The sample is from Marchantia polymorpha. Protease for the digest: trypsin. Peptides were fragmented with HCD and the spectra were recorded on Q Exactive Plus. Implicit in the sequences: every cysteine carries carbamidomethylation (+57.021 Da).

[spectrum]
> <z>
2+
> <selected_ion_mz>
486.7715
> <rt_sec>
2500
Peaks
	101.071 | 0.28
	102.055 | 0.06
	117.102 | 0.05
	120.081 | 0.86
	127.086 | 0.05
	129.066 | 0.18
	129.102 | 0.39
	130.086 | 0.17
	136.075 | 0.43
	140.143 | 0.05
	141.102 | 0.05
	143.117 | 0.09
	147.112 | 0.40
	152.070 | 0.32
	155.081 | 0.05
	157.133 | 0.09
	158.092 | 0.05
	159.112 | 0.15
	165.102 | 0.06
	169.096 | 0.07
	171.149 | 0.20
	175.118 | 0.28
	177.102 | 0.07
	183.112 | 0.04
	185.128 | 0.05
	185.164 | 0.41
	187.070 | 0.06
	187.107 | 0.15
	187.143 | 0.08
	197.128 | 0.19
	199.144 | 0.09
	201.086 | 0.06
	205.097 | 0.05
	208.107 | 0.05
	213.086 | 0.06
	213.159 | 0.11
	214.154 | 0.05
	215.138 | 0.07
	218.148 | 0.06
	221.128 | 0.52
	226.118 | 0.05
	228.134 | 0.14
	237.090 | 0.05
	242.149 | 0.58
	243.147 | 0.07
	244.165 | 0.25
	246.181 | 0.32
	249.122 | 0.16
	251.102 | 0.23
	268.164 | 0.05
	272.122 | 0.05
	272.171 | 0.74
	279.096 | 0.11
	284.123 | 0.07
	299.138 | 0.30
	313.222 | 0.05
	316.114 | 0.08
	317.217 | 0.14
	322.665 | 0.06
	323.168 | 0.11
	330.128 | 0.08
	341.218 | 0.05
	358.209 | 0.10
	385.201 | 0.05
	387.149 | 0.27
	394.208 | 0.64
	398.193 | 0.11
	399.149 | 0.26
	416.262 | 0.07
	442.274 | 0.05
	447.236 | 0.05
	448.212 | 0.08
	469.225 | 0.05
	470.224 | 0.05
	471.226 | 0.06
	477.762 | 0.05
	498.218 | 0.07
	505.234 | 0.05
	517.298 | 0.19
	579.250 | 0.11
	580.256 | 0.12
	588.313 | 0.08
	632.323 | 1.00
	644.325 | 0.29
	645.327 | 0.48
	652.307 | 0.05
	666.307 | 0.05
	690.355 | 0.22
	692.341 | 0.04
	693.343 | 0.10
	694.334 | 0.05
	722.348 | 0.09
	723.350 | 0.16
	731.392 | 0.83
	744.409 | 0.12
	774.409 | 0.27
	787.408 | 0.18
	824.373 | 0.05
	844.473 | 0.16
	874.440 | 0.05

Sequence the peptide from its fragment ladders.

For precursor m/z 486.7715 and charge 2+: neutral mass 971.528 Da.

With water plus a proton (19.018) as the starting point, the y ladder from the C-terminus reads:
y1 147.112: +128.094 = K
y2 246.181: +99.069 = V
y3 317.217: +71.036 = A
y5 517.298: +200.081 = perhaps A + E (order unknown)
y6 632.323: +115.025 = D
y7 731.392: +99.069 = V
y8 844.473: +113.081 = L/I
The last y ion falls 128.06 short of MH+, which corresponds to perhaps Q, or A + G (order unknown)

b series, read from the N-terminus, starting from a proton (1.007):
b 129.066: +128.059 = perhaps Q, or A + G (order unknown)
b 242.149: +113.083 = L/I
b 341.218: +99.069 = V

What the steps support is <gap 128.059>LVD<gap 200.081>AVK; they leave the rest open. Any L could be I.

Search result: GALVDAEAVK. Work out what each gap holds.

128.059: GA, 128.059 by calculation
200.081: AE, 200.080 by calculation
Total: 971.529 Da calculated, 971.528 Da from the precursor.

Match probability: 99%
Peak annotations: y(6) (632.323); y(7) (731.392); b(3) (242.149); y(1) (147.112); y(1)-H2O (129.102); y(2) (246.181); a(2) (101.071); int DAEA (387.149); y(5) (517.298); b(2) (129.066); y(1)-NH3 (130.086); y(8) (844.473); y(3) (317.217); int DAE (316.114); imm E (102.055); parent-H2O++ (477.762); b(4) (341.218); a(4) (313.222); a(3) (214.154); int AEA (272.122)
Looks chimeric with: VSPGSVNWK/2 at m/z 487.26, with b(2) (187.107); y(3) (447.236); y(6) (690.355); y(7) (787.408); y(8) (874.440)